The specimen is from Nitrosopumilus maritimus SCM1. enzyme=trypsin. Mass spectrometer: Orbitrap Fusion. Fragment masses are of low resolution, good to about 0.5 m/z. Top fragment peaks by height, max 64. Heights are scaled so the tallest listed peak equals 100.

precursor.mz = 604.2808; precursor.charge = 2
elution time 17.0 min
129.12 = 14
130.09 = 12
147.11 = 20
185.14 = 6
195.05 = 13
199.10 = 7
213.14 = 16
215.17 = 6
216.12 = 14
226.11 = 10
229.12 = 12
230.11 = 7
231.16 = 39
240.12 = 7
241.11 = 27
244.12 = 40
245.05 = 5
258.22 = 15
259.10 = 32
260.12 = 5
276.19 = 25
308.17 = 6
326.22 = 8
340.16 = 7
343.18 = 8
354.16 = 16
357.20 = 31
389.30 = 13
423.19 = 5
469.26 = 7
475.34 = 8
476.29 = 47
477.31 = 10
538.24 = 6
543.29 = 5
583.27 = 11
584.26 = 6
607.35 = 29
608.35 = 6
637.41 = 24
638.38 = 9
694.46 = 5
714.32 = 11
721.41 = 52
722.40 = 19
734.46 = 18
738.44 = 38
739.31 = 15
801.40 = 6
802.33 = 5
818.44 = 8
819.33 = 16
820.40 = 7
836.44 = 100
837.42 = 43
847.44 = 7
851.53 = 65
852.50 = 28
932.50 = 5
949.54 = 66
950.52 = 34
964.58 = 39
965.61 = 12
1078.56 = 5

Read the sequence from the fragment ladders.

Precursor neutral mass is 1206.547 Da (m/z 604.2808, charge state 2+).

y series, C-terminal end first, starting from the mass of water plus a proton (19.018):
y1 147.11: +128.09 = K/Q
y2 276.19: +129.08 = E
y3 389.30: +113.11 = L/I
y4 476.29: +86.99 = S
y5 607.35: +131.06 = M
y6 721.41: +114.06 = N
y7 836.44: +115.03 = D
y8 949.54: +113.10 = L/I
y9 1078.56: +129.02 = E
From the final y ion to the whole peptide (MH+): 128.99 = E

b series | from N-terminus | start H+ (1.007):
b2 259.10: +258.09 = maybe E + E
b? 819.33: +560.23 = an unread stretch
MH+ minus water minus the last b ion: 370.21 = an unread stretch

Answer: the peptide is EELDNMSLEK, with calculated mass 1206.544 Da. The steps do not tell L from I or K from Q, so the letters chosen there are not shown by the ladders.

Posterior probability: 0.99
Fragment annotation: {"y1-18": 129.12, "y1": 147.11, "a2": 231.16, "b2-18": 241.11, "y2-18": 258.22, "b2": 259.10, "y2": 276.19, "b3-18": 354.16, "y3": 389.30, "b4-18": 469.26, "y8^2+": 475.34, "y4": 476.29, "y4 13C": 477.31, "b5-18": 583.27, "y5": 607.35, "y5 13C": 608.35, "b6-18": 714.32, "y6": 721.41, "y6 13C": 722.40, "b7-18": 801.40, "y7-18": 818.44, "b7": 819.33, "b7 13C": 820.40, "y7": 836.44, "y7 13C": 837.42, "y8": 949.54, "y8 13C": 950.52, "y9": 1078.56}